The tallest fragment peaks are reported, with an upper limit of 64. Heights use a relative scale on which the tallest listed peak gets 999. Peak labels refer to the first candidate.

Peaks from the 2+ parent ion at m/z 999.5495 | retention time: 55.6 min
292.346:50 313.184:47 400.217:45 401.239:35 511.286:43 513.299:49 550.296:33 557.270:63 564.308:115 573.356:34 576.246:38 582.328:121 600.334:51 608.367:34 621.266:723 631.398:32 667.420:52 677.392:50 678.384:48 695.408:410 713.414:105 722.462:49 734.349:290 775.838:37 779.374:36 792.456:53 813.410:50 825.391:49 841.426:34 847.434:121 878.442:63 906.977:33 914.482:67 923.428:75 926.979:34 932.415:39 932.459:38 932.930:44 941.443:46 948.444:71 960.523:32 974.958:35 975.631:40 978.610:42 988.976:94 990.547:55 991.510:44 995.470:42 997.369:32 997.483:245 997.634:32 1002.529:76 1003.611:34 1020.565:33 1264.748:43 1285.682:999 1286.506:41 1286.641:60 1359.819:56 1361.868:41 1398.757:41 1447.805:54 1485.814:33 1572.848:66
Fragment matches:
621.266: y5
734.349: y6 +L
847.434: y7 +L
960.523: y8 +L
1285.682: y11 +PDI
1398.757: y12 +I
1485.814: y13 +S
1572.848: y14 +S
313.184: b3 +ALQ
513.299: b5 +IS
600.334: b6 +S
713.414: b7 +I
1264.748: b12
557.270: y5-CH4SO
582.328: b6-H2O
695.408: b7-H2O
792.456: b8-H2O
1020.565: b10-H2O
1359.819: b13-H2O
990.547: precursor-H2O++
401.239: int ISSI
Peptide: ALQISSIPDILLLPSDM[Oxidation]R
How sure: 99%
Modifications: oxidation on M17
Molecular formula: C88H152N22O28S
Mass error: -1.1 ppm
Matched intensity: 60%
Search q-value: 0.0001
Neutral mass: 1997.084 Da

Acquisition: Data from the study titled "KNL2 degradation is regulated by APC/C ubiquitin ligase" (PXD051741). The sample was sourced from Arabidopsis thaliana. The sample: extract: IgG bead affinity purification, in-gel tryptic digest. Protein cleavage by trypsin. Source instrument: maXis.